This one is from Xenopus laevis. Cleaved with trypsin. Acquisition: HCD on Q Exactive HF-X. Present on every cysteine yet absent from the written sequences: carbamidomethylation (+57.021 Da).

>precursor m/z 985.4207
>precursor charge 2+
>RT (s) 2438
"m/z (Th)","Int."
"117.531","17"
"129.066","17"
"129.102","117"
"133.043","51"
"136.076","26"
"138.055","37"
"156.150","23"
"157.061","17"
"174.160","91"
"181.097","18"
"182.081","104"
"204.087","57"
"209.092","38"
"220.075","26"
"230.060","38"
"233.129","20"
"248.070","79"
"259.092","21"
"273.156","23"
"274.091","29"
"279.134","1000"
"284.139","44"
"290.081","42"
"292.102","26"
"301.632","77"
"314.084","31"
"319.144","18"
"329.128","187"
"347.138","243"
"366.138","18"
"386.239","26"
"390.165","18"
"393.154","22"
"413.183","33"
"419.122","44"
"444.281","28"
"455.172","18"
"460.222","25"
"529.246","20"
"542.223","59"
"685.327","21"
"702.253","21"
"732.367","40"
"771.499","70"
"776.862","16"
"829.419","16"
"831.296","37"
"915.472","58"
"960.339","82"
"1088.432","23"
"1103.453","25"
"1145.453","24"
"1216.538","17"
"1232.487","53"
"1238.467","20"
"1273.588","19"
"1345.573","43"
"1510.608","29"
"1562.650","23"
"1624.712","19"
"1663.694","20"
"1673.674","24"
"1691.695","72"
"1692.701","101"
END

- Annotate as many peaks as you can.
  y1 +Y = 182.081, y2 +P = 279.134, y9 = 1238.467, y12 +SGK = 1510.608, b2 +CS = 248.070, b3 +V = 347.138, b4 +L = 460.222, b7 +SGK = 732.367, b8 +P = 829.419, b11 +WEE = 1273.588, b13 +CE = 1562.650, b14 +E = 1691.695, y3-18 = 390.165, b2-18 = 230.060, b3-18 = 329.128, b5-18 = 529.246, b14-18 = 1673.674, a1 = 133.043, a2 = 220.075, a3 = 319.144, int. EE = 259.092, int. SGK = 273.156, int. PW = 284.139, int. EC = 290.081, int. LSGK = 386.239, int. PWE = 413.183, int. EEC = 419.122, int. PWEE = 542.223, int. PWEEC = 702.253, int. PWEECE = 831.296, Y immonium = 136.076, b14 isotope = 1692.701

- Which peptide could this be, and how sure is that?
  CSVLSGKPWEECEEPY [0.99]

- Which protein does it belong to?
  Cystatin domain-containing protein (XELAEV_18029648mg, A0A974HHY9), residues 100 to 115 (other genes whose proteins hold it: 3).

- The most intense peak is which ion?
  That's y2 at m/z 279.134, in other words the last 2 residues (PY), charge 1+.

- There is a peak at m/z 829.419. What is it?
  m/z 829.419 corresponds to b8, i.e. the first 8 residues (CSVLSGKP), charge 1+.